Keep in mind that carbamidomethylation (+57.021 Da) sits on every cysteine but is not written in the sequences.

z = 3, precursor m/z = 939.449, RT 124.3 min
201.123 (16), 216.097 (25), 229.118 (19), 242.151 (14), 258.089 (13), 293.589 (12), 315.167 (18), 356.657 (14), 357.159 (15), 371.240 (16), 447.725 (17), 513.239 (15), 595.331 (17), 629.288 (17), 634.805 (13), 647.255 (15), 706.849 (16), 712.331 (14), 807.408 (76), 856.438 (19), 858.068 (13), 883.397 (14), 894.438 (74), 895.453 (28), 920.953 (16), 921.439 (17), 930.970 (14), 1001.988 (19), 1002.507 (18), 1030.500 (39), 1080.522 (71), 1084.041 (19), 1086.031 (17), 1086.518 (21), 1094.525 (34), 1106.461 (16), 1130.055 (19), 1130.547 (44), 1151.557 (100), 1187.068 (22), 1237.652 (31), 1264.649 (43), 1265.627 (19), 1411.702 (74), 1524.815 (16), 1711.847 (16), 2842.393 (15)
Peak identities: y3 +PVR at 371.240; y5 +HS at 595.331; y7 +PD at 807.408; y8 +S at 894.438; y8(2+) at 447.725; y9 +W at 1080.522; y10 +A at 1151.557; y11 +I at 1264.649; y12 +F at 1411.702; y13 +I at 1524.815; y16(2+) +YEW at 1001.988; y17(2+) +G at 1030.500; y18(2+) +Q at 1094.525; y19(2+) +A at 1130.055; y20(2+) +N at 1187.068; b2 +LD at 229.118; b6 at 629.288; b10 at 1106.461; y18-NH3(2+) at 1086.031; a2 at 201.123; internal SQ at 216.097; y19(2+) M+1 at 1130.547
Candidates:
#1 LDSQNAQGYEWIFIAWSPDHSPVR (prob. 99%)
Modified residues: none
Formula: C129H182N34O38
Monoisotopic mass: 2815.3354 Da
Cleavages seen: 16 of 23
Neutral mass: 2815.325 Da

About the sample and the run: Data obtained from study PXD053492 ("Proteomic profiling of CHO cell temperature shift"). The sample material stems from Cricetulus griseus. Conditions of this sample: strain: CHO-K1 (monoclonal antibody producing); material: cells; medium: SFM-II; treatment: temperature shift to 31 °C. The digesting enzyme was trypsin. For these measurements the instrument was Orbitrap Eclipse and fragmentation was done by HCD.